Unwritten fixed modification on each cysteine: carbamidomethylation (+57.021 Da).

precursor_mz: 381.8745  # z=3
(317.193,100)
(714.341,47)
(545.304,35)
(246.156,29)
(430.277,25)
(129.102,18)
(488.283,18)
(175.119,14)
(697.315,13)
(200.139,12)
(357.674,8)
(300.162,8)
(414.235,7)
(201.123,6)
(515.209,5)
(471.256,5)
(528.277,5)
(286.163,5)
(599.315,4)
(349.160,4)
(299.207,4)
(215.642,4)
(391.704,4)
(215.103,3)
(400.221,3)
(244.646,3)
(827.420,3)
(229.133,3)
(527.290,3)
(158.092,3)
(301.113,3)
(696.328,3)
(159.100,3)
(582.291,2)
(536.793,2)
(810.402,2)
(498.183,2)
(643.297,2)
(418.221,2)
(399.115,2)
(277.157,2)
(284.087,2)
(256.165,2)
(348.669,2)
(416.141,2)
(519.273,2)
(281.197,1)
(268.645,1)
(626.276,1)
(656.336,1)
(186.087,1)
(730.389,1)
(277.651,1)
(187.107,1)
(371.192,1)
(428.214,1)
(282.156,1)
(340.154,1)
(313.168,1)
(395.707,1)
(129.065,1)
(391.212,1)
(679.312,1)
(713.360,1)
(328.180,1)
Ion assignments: 175.119 -> y1, 246.156 -> y2, 317.193 -> y3, 159.100 -> y3^2, 430.277 -> y4, 215.642 -> y4^2, 545.304 -> y5, 730.389 -> y7, 536.793 -> y10^2, 200.139 -> b2, 299.207 -> b3, 414.235 -> b4, 471.256 -> b5, 599.315 -> b6, 300.162 -> b6^2, 714.341 -> b7, 357.674 -> b7^2, 827.420 -> b8, 158.092 -> y1-NH3, 229.133 -> y2-NH3, 527.290 -> y5-H2O, 528.277 -> y5-NH3, 656.336 -> y6-NH3, 328.180 -> y6-H2O^2, 713.360 -> y7-NH3, 281.197 -> b3-H2O, 582.291 -> b6-NH3, 696.328 -> b7-H2O, 697.315 -> b7-NH3, 348.669 -> b7-H2O^2, 349.160 -> b7-NH3^2, 810.402 -> b8-NH3, 186.087 -> int GQ, 187.107 -> int VD-CO, 215.103 -> int VD, 256.165 -> int LAA, 301.113 -> int DGQ, 371.192 -> int DLAA, 400.221 -> int KVDG, 416.141 -> int DGQD, 428.214 -> int QDLA
Proposed sequence: AKVDGQDLAAR (almost certain)
Formula: C47H82N16O17
Precursor mass error: -2.4 ppm
Share of listed intensity explained: 82%
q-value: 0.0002
Protein's organism: Schizosaccharomyces pombe
Observed mass: 1142.602 Da

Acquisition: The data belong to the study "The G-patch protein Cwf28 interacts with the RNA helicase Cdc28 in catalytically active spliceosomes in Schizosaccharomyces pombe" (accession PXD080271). Sample: Schizosaccharomyces pombe. The study asks which proteins associate with the essential fission yeast G-patch protein Cwf28, to place it within the spliceosome. Native Cwf28-containing complexes were isolated by tandem affinity purification from a TAP-tagged strain and identified by LC-MS/MS. Two biological replicates were each measured in technical duplicate, with no control pulldown. Recorded for this sample: strain: h- cwf28-TAP::KanMX4; genotype: Cwf28 C-terminally TAP-tagged; material: tandem affinity purification eluate from cells; treatment: bait: Cwf28-TAP; medium: YE + 5S, 32 °C; extract: tandem affinity purification, tryptic digest. Protease used: trypsin. For these measurements the instrument was LTQ Orbitrap Elite and fragmentation was done by HCD.